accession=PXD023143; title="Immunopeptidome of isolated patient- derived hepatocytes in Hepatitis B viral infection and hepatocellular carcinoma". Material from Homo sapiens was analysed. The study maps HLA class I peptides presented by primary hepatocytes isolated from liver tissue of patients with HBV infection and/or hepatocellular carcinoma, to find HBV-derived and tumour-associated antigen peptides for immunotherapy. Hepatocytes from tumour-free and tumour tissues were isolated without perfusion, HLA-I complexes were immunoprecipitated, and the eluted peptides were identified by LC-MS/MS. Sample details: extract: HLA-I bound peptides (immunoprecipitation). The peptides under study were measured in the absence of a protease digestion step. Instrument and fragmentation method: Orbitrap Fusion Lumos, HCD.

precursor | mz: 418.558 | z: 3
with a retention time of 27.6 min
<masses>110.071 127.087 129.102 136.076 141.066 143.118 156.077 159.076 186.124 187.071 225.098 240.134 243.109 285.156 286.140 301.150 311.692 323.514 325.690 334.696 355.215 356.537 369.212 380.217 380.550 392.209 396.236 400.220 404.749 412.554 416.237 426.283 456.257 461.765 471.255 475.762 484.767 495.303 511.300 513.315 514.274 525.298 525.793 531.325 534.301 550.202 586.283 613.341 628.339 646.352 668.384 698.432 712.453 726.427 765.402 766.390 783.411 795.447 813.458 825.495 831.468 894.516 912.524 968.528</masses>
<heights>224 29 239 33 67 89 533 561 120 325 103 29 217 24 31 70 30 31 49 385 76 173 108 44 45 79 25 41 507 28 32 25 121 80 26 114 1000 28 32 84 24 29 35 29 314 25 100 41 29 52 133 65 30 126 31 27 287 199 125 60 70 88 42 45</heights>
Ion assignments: 156.077 (y1), 243.109 (y2), 668.384 (y6), 334.696 (y6^2), 783.411 (y7), 392.209 (y7^2), 456.257 (y8^2), 968.528 (y9), 484.767 (y9^2), 323.514 (y9^3), 534.301 (y10^2), 356.537 (y10^3), 380.217 (y11^3), 187.071 (b2), 286.140 (b3), 471.255 (b5), 586.283 (b6), 225.098 (y2-18), 325.690 (y6-18^2), 765.402 (y7-18), 766.390 (y7-17), 475.762 (y9-18^2), 525.298 (y10-18^2), 525.793 (y10-17^2), 159.076 (a2), 412.554 (p-18^3), 186.124 (internal-GK), 301.150 (internal-GKD), 400.220 (internal-VGKD), 426.283 (internal-GRVI), 110.071 (imm H), 380.550 (y11^3 13C)
Possible identities: {"DAVGKDGRVISH": "99%"}
Modifications: none; Molecular formula: C52H88N18O18; Theoretical neutral mass: 1252.6524 Da; Explained intensity: 68%; Bonds covered: 8 of 11; Protein: Carbamoyl-phosphate synthase [ammonia], mitochondrial (CPS1, P31327); Position in protein: 1179-1190; Species: Homo sapiens